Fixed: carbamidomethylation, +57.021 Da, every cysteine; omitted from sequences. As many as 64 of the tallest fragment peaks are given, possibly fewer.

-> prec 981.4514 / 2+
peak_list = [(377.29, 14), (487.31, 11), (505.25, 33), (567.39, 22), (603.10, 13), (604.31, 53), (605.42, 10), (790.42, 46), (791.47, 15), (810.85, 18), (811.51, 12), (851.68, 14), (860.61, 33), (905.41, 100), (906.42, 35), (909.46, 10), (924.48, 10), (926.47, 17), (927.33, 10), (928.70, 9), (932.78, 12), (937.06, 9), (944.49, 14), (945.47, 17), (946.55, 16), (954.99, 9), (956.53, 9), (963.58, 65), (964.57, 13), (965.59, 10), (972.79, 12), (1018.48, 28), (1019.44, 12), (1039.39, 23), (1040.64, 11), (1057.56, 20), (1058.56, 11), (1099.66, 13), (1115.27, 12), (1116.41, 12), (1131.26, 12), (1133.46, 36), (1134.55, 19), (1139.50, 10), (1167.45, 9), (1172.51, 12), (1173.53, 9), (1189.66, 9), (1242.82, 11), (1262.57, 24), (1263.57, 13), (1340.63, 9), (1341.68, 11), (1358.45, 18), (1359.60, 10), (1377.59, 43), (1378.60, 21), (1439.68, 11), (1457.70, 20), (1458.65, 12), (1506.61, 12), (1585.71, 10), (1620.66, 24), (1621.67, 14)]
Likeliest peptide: ELVNEDEDIDWVQTEK
Reliability: confident, 99%
Error: -1.0 ppm
Intensity explained: 66%
Bonds covered: 12 of 15
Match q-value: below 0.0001
Measured neutral mass: 1960.888 Da
Stretches of unproven order: E1-L2, T14-K16
Ion assignments: 377.29: y3, 505.25: y4, 567.39: y9^2 or b5-18, 604.31: y5, 605.42: y5 isotope, 790.42: y6, 791.47: y6 isotope, 810.85: y13^2, 860.61: y14^2, 905.41: y7, 906.42: y7 isotope, 944.49: b8, 1018.48: y8, 1019.44: y8 isotope, 1039.39: b9-18, 1057.56: b9, 1058.56: b9 isotope, 1133.46: y9, 1134.55: y9 isotope, 1172.51: b10, 1173.53: b10 isotope, 1262.57: y10, 1263.57: y10 isotope, 1340.63: b11-18, 1358.45: b11, 1377.59: y11, 1378.60: y11 isotope, 1439.68: b12-18, 1457.70: b12, 1458.65: b12 isotope, 1506.61: y12, 1585.71: b13, 1620.66: y13, 1621.67: y13 isotope

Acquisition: Source organism: Magallana gigas. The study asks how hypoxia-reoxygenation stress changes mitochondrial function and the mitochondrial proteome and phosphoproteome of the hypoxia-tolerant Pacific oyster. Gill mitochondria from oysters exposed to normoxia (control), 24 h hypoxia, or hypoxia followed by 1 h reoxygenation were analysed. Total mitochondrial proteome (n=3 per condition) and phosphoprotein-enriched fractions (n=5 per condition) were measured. Conditions of this sample: material: gill mitochondria; extract: phosphoprotein-enriched mitochondrial proteins. Proteins were cut into peptides with trypsin. Low-resolution MS/MS; allow 0.5 m/z on fragment masses.